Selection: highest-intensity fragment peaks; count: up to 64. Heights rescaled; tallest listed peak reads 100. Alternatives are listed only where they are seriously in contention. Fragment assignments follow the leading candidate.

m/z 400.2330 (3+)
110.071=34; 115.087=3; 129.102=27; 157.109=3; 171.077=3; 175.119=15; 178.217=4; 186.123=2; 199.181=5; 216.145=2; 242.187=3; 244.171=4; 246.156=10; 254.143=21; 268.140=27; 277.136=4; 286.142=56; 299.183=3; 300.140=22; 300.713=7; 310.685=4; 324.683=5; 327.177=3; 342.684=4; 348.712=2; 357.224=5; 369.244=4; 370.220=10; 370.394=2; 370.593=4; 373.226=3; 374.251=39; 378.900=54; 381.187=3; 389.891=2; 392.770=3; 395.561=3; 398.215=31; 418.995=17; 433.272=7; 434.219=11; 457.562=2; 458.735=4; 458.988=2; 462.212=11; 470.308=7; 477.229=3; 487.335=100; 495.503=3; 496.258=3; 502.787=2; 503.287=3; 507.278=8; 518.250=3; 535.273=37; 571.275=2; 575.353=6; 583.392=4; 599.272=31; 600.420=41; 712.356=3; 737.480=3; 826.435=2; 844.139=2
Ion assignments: imm(H) 110.071 | y1-H2O 157.109 | y1 175.119 | a2 216.145 | internal-LK 242.187 | y4++ 244.171 | y2 246.156 | b5++ 300.140 | y5++ 300.713 | b3-CH4SO 327.177 | y3-NH3 357.224 | y6++ 369.244 | y3 374.251 | precursor-CH4SO+++ 378.900 | b4-CH4SO 398.215 | a4 434.219 | b4 462.212 | y4-NH3 470.308 | y4 487.335 | b5-CH4SO 535.273 | a5 571.275 | y5-NH3 583.392 | b5 599.272 | y5 600.420 | b6 712.356 | y6 737.480
What it could be:
1. RSM[+15.9949]AHILKAR (confidence 99%)
Backbone bonds with an ion: 6 of 9 | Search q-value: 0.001 | From protein: Serine/threonine-protein kinase PLK2 (PLK2, Q9NYY3) | Protein positions: 165-174 | Measured neutral mass: 1197.677 Da | Residues whose order the peaks leave open: R1-A4

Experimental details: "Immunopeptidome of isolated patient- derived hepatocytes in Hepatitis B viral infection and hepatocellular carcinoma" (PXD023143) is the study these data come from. The sample is from Homo sapiens. Experimental condition: extract: HLA-I bound peptides (immunoprecipitation). Sample preparation did not include digestion with a protease. Acquisition details: instrument Orbitrap Fusion Lumos, fragmentation HCD.